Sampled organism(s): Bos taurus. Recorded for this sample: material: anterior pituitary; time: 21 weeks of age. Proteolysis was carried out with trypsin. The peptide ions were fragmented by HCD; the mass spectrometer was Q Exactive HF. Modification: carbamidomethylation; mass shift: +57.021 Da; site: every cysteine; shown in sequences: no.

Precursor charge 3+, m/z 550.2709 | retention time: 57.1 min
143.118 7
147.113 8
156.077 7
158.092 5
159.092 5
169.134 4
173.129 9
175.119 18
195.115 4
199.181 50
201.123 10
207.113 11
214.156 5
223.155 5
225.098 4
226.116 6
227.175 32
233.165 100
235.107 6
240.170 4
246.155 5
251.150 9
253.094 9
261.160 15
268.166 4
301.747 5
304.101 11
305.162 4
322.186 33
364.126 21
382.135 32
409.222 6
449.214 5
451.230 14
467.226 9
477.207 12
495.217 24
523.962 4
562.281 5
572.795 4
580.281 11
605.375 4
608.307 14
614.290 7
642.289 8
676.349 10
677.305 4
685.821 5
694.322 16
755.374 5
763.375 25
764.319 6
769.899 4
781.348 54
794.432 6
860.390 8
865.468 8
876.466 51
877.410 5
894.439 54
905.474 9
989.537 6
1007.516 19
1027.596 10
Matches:
1. FIEDHLLSNEEFR 99%
Matched intensity: 66% | Precursor neutral mass: 1647.791 Da | Order not shown by the fragments: F1-I2, E3-D4, N9-E10
Peak annotations: y1-NH3 158.092; internal LS-CO 173.129; y1 175.119; internal LL-CO 199.181; internal LS 201.123; internal HL-CO 223.155; internal DH-CO 225.098; y3(2+) 226.116; internal LL 227.175; a2 233.165; internal HL 251.150; internal DH 253.094; b2 261.160; y2-NH3 305.162; y2 322.186; internal EDH-H2O 364.126; internal EDH 382.135; y3 451.230; internal IEDH 495.217; y9(2+) 572.795; a5 614.290; b5 642.289; y11-H2O(2+) 685.821; y5 694.322; b6 755.374; y6-NH3 764.319; y6 781.348; y7-NH3 877.410; y7 894.439; y8 1007.516